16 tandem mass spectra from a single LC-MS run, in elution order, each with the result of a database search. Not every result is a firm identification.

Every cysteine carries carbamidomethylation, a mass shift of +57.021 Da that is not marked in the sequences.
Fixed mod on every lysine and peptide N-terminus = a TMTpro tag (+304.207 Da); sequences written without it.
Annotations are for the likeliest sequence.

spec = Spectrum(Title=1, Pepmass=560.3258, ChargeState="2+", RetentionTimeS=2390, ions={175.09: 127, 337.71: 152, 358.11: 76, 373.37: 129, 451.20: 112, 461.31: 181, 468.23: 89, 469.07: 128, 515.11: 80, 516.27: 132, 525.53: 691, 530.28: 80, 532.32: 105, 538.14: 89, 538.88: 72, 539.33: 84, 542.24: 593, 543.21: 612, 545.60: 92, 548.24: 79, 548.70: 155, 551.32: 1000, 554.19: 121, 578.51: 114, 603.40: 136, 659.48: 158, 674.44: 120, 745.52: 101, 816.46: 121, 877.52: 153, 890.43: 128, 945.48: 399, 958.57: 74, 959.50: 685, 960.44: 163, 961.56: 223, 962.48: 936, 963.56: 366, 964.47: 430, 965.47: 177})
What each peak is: y1 (175.09), y7 (659.48), b2 (461.31), b3 (532.32), b4 (603.40), b5 (674.44), b6 (745.52), b7 (816.46), b8 (945.48), y3-NH3 (358.11), precursor-H2O++ (551.32)
Top hit: GVAAAAAER
Confidence in the match: near certain
Cleavages seen: 7 of 8
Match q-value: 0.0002

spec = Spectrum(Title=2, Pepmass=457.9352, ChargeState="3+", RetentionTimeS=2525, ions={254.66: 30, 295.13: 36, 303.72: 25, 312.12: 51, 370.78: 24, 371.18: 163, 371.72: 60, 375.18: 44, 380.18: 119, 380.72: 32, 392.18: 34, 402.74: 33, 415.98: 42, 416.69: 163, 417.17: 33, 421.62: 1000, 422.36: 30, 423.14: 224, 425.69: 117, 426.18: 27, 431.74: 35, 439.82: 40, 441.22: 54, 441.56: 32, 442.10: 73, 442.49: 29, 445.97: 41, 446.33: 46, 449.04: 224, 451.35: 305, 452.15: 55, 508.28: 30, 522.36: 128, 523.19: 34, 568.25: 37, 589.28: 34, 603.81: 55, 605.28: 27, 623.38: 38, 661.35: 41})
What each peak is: y1 (451.35), y2 (522.36), y3 (623.38), b3 (589.28), b5++ (425.69), b5-H2O++ (416.69), y2 M+1 (523.19)
Top hit: GVQCTAK
Confidence in the match: very likely
Cleavages seen: 4 of 6
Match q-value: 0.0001

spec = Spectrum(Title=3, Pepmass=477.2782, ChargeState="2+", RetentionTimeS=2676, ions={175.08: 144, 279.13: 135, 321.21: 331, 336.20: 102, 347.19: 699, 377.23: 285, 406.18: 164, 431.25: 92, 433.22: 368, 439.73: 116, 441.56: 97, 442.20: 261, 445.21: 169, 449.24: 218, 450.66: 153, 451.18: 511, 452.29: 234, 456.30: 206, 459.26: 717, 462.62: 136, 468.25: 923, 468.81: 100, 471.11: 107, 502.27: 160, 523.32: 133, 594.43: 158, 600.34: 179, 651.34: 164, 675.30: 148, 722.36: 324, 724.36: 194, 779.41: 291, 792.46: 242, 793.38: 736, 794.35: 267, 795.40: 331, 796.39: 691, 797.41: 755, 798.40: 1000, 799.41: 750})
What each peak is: y1 (175.08), y5 (431.25), y6 (502.27), b2 (523.32), b3 (594.43), b4 (651.34), b5 (722.36), b6 (779.41), precursor-H2O++ (468.25)
Top hit: FAAGAGR
Confidence in the match: near certain
Cleavages seen: 6 of 6
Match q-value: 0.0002

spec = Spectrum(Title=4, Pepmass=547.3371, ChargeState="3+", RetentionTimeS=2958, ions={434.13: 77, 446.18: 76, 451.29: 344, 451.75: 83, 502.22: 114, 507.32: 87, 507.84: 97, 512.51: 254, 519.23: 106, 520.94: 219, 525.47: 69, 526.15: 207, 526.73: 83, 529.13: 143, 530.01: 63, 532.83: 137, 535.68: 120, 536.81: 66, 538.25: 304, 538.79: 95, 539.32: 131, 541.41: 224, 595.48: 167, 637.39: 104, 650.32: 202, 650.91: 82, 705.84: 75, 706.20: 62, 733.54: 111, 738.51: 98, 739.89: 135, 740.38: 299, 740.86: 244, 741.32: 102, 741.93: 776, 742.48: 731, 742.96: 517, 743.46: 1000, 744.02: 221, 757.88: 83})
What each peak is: y1 (451.29), y3 (637.39), y4 (738.51), y7++ (526.15), b5++ (451.75), b6++ (502.22), b8++ (595.48)
Top hit: REQALTSVK
Confidence in the match: very likely
Cleavages seen: 4 of 8
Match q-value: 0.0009

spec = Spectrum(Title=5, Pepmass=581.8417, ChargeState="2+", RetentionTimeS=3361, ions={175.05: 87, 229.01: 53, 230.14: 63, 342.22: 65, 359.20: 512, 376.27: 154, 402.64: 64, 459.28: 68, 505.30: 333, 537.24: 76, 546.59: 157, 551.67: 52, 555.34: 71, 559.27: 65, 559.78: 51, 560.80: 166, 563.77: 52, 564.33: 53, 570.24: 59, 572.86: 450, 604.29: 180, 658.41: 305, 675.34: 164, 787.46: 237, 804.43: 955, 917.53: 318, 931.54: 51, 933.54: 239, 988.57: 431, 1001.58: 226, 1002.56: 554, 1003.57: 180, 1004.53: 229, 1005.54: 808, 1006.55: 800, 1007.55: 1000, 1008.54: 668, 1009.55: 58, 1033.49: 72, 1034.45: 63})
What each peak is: y1 (175.05), y3 (359.20), y5 (559.27), y6 (658.41), y7 (787.46), b1 (376.27), b2 (505.30), b3 (604.29), b4 (675.34), b5 (804.43), b6 (917.53), b7 (988.57), y3-NH3 (342.22), precursor-H2O++ (572.86)
Top hit: AEVAELAR
Confidence in the match: near certain
Cleavages seen: 7 of 7
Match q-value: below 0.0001

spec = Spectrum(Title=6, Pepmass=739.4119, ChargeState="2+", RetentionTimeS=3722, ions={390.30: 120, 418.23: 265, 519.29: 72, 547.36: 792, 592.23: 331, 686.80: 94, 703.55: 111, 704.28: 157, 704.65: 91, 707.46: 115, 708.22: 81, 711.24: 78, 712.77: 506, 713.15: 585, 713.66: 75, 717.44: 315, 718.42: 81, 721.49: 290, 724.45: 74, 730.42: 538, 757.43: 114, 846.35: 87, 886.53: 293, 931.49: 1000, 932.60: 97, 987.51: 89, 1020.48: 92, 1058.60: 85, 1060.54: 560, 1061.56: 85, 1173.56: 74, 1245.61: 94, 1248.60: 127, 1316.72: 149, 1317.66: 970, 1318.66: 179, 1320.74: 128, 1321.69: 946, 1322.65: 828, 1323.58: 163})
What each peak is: y6 (592.23), y7 (721.49), y9 (931.49), y10 (1060.54), b1 (418.23), b2 (547.36), b4 (757.43), b5 (886.53), b6 (987.51), b7 (1058.60), y7-NH3 (704.28), a1 (390.30), a2 (519.29), precursor-H2O++ (730.42), y9 M+1 (932.60), y10 M+1 (1061.56)
Top hit: LEPLETAGTSR
Confidence in the match: near certain
Cleavages seen: 6 of 10
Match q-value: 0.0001

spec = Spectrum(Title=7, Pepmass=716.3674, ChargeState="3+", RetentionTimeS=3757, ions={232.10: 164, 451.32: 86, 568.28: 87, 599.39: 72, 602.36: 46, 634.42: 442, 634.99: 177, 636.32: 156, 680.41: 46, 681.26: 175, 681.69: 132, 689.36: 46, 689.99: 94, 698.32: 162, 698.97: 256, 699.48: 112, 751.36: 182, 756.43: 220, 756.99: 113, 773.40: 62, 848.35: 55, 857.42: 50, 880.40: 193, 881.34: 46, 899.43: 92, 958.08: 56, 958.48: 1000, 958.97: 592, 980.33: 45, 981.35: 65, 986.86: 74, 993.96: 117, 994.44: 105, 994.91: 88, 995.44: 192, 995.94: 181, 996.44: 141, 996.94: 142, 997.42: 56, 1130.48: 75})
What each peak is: y2 (232.10), y6 (602.36), y7 (689.36), y9 (899.43), y12++ (634.42), y13++ (698.97), y14++ (756.43), y16++ (857.42), b3 (636.32), b4 (751.36), b5 (880.40), b7++ (568.28), b11++ (773.40), b15++ (958.48), b16++ (986.86), y13-H2O++ (689.99), y16-H2O++ (848.35), b5 M+1 (881.34)
Top hit: ESDDEVRLPLSPSADGR
Confidence in the match: near certain
Cleavages seen: 10 of 16
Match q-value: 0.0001

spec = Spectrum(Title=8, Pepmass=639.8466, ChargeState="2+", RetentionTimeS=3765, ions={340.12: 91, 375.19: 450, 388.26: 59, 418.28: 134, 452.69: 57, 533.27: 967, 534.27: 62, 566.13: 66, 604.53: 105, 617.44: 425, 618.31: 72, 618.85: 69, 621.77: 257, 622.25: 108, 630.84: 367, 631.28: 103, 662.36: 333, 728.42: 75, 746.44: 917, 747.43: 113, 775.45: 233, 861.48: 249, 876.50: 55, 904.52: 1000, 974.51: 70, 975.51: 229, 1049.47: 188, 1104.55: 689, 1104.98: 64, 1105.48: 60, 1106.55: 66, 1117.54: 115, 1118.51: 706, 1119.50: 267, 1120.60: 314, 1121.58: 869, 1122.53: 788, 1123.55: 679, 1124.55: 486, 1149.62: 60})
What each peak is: y3 (375.19), y5 (617.44), y6 (746.44), y7 (861.48), b1 (418.28), b2 (533.27), b3 (662.36), b4 (775.45), b5 (904.52), b6 (975.51), b7 (1104.55), y6-H2O (728.42), a5 (876.50), precursor-H2O++ (630.84), b2 M+1 (534.27), y5 M+1 (618.31), y6 M+1 (747.43)
Top hit: LDELEAER
Confidence in the match: near certain
Cleavages seen: 7 of 7
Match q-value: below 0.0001

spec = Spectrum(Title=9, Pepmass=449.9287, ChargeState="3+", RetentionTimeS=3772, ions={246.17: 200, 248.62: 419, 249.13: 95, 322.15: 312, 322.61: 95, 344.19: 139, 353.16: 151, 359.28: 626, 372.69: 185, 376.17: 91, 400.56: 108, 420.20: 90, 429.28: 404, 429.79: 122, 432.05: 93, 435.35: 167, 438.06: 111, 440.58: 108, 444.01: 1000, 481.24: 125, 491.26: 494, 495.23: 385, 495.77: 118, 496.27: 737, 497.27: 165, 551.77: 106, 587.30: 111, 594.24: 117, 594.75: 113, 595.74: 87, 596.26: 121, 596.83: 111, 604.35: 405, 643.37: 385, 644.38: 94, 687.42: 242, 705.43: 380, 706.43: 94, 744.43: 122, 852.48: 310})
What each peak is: y2 (246.17), y3 (359.28), y4 (496.27), y4++ (248.62), y5 (643.37), y5++ (322.15), y6 (744.43), y6++ (372.69), y7++ (429.28), b2 (491.26), b3 (604.35), b4 (705.43), b4++ (353.16), b5 (852.48), b6++ (495.23), b7++ (551.77), b8++ (587.30), b4-H2O (687.42), b4-H2O++ (344.19), precursor-H2O+++ (444.01), y4 M+1 (497.27), y5 M+1 (644.38), b4 M+1 (706.43)
Top hit: GELTFHIAR
Confidence in the match: near certain
Cleavages seen: 7 of 8
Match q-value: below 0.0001

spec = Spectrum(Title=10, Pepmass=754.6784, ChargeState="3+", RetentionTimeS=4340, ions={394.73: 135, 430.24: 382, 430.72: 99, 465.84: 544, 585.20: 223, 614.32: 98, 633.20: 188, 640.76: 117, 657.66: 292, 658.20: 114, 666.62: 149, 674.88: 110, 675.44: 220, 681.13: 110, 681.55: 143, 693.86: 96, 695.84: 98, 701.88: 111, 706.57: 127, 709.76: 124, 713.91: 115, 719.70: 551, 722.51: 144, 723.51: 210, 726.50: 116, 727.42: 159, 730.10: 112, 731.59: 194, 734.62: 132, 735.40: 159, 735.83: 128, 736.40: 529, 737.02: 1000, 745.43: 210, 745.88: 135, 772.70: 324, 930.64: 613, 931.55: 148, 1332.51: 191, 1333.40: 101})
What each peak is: y13 (1332.51), b4 (675.44), b6++ (430.24), b7 (930.64), b7++ (465.84), b10++ (614.32), y6-H2O (633.20), b7 M+1 (931.55), y13 M+1 (1333.40)
Top hit: LDAALAAPEADGDPEDDADS
Confidence in the match: toss-up

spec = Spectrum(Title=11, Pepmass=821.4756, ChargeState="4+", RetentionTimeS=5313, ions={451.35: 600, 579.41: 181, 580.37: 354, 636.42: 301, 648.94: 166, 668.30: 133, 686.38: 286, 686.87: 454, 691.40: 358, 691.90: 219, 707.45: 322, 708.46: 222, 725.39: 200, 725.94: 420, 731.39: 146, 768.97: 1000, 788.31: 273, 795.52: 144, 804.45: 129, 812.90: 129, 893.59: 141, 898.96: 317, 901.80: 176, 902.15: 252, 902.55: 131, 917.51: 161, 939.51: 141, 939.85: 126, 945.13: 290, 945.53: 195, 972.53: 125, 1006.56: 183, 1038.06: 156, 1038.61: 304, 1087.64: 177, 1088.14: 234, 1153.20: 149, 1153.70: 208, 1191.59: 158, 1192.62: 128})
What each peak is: y1 (451.35), y2 (580.37), b14++ (1038.61), b15++ (1088.14), b16++ (1153.20), y4-H2O (804.45)
Top hit: VLISAPAKDEDITIVMGVNQEK
Confidence in the match: very likely
Cleavages seen: 5 of 21
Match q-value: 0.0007

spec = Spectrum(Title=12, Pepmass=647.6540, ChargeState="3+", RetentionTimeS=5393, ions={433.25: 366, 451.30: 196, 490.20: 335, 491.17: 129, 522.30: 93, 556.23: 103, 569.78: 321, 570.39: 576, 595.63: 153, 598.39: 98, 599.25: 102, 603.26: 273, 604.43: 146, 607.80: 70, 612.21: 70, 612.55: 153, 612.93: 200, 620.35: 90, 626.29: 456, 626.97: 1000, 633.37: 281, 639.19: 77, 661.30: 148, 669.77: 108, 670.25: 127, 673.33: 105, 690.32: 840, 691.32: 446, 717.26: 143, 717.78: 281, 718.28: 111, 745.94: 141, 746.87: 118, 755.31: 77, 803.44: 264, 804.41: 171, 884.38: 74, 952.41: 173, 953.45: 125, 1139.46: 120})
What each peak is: y4 (490.20), y5 (603.26), y7 (803.44), y12++ (755.31), b1 (433.25), b5 (952.41), b6++ (569.78), b8++ (669.77), b12++ (884.38), y12-H2O++ (745.94), y10++ or b7++ (626.29), b3-NH3 or y6-NH3 (673.33), y6 or b3 (690.32), y4 M+1 (491.17), y7 M+1 (804.41), b5 M+1 (953.45)
Top hit: QPCFDWLSLDEAR
Confidence in the match: near certain
Cleavages seen: 6 of 12
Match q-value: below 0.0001

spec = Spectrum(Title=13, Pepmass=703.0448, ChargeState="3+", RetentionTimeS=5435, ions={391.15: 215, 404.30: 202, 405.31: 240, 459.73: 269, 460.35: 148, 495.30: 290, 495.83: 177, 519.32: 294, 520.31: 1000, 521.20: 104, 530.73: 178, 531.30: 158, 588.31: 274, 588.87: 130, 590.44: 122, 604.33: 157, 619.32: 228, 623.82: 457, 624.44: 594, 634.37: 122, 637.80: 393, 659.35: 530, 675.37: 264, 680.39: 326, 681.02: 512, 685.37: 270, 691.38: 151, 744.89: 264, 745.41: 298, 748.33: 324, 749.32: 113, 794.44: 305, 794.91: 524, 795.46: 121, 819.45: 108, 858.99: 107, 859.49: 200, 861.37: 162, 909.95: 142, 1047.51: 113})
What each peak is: y3 (391.15), y4 (520.31), y5 (619.32), y6 (748.33), y7 (861.37), y9 (1047.51), b3 (590.44), b4 (691.38), b5 (819.45), b8++ (530.73), b9++ (588.31), b10++ (623.82), b11++ (680.39), b12++ (745.41), b13++ (794.91), b14++ (858.99), b15++ (909.95), y4 M+1 (521.20), y6 M+1 (749.32)
Top hit: TALTQVAADALEVETDR
Confidence in the match: near certain
Cleavages seen: 11 of 16
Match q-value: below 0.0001

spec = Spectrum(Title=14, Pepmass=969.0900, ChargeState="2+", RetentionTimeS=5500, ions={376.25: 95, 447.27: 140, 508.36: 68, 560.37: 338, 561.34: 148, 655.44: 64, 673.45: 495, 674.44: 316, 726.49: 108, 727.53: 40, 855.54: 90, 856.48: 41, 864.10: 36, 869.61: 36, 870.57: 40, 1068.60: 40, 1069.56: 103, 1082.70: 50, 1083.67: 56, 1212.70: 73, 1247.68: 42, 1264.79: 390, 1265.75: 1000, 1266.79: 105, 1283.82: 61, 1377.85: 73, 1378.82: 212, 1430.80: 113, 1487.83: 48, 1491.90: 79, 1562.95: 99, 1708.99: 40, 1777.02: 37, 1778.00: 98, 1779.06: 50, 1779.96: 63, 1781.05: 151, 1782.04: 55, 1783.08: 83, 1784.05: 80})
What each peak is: y2 (508.36), y4 (726.49), y5 (855.54), y7 (1068.60), y9 (1264.79), y10 (1377.85), b1 (376.25), b2 (447.27), b3 (560.37), b4 (673.45), b6 (869.61), b8 (1082.70), y9-NH3 (1247.68), b10-NH3 (1265.75), b3 M+1 (561.34), y4 M+1 (727.53), y5 M+1 (856.48), b10-NH3 M+1 (1266.79)
Top hit: AALLPVNVEAFGK
Confidence in the match: near certain
Cleavages seen: 8 of 12
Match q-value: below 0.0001

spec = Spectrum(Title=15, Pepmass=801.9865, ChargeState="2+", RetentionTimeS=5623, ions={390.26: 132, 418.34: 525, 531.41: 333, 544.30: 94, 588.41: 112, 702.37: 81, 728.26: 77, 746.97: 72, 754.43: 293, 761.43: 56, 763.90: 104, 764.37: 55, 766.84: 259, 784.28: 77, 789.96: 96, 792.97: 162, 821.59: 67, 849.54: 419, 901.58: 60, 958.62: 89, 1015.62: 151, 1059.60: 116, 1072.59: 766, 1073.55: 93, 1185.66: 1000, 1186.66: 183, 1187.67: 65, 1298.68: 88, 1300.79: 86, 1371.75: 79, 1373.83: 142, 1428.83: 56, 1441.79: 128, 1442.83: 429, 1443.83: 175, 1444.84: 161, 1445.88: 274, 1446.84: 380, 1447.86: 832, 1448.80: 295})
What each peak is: y6 (544.30), y8 (754.43), y9 (901.58), y10 (958.62), y11 (1015.62), y12 (1072.59), y13 (1185.66), b1 (418.34), b2 (531.41), b3 (588.41), b5 (702.37), b6 (849.54), b8 (1059.60), b10 (1187.67), b11 (1300.79), b12 (1371.75), b13 (1428.83), a1 (390.26), a6 (821.59), precursor-H2O++ (792.97), y12 M+1 (1073.55), y13 M+1 (1186.66)
Top hit: LLGGGFPIGAIAGR
Confidence in the match: near certain
Cleavages seen: 11 of 13
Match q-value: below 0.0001

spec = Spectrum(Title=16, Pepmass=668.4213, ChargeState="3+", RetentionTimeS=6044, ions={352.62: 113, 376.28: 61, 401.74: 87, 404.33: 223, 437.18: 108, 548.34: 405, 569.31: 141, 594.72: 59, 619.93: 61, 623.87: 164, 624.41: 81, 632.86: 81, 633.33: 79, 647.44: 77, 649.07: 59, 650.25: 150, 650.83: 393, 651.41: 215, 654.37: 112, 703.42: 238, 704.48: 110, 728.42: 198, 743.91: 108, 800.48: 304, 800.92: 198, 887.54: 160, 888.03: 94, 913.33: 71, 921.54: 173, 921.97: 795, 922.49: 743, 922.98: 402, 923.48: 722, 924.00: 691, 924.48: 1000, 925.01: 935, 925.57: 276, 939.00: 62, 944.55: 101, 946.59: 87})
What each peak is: y2 (548.34), y5 (946.59), y9++ (651.41), y11++ (743.91), y12++ (800.48), b1 (404.33), b4 (703.42), b6++ (437.18), b7 (944.55), b11++ (728.42), a1 (376.28)
Top hit: VLADVAAILERPK
Confidence in the match: near certain
Cleavages seen: 7 of 12
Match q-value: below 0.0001

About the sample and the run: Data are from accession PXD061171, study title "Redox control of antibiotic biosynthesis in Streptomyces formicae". Organism of origin: Streptomyces formicae. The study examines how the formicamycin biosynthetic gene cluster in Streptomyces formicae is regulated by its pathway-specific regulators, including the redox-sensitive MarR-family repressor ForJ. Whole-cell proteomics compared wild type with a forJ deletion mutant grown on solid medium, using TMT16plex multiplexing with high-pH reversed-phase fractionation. Sample details: material: whole-cell biomass; medium: SFM agar; time: 5 days growth. The protease here was trypsin. Acquisition: CID on Orbitrap Eclipse. The fragment scans are low resolution (about ±0.5 m/z).